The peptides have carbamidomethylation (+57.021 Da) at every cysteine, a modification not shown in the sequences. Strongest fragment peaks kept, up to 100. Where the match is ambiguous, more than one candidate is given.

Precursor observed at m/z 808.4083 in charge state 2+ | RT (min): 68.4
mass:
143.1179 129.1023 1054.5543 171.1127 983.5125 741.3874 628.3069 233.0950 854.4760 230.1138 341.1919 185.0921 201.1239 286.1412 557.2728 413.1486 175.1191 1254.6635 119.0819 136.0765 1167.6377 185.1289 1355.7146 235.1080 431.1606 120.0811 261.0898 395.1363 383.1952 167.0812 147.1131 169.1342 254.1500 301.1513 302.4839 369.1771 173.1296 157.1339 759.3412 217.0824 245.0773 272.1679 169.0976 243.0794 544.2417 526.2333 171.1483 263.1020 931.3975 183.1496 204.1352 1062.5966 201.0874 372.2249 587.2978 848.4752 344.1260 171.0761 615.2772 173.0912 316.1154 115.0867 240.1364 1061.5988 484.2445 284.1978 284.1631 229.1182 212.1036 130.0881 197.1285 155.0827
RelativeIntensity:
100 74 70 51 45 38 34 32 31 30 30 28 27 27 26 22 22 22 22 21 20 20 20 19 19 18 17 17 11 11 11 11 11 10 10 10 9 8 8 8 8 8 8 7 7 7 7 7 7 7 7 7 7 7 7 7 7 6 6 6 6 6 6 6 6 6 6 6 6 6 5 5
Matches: {"EMTSLAELLASEHGK": "90%"}
Elemental formula: C68H114N18O25S
Precursor mass error: +6.0 ppm
Explained intensity: 43%
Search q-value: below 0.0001
Precursor neutral mass: 1614.802 Da
Peaks accounted for: y1-H2O+ = 129.1023; y1-NH3+ = 130.0881; y1+ = 147.1131; y2+ = 204.1352; a2+ = 233.0950; b2-H2O+ = 243.0794; b2+ = 261.0898; y3+ = 341.1919; b3-H2O+ = 344.1260; b4-H2O+ = 431.1606; b5-H2O+ = 544.2417; y5+ = 557.2728; b6-H2O+ = 615.2772; y6+ = 628.3069; y7+ = 741.3874; y8+ = 854.4760; y9+ = 983.5125; y10+ = 1054.5543; y11+ = 1167.6377; y12+ = 1254.6635; y13+ = 1355.7146

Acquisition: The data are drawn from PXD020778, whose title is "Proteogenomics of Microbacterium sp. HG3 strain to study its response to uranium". organism=Microbacterium sp. Sample details: strain: HG3. The protein sample was treated with trypsin for digestion. Instrument of acquisition: Q Exactive HF.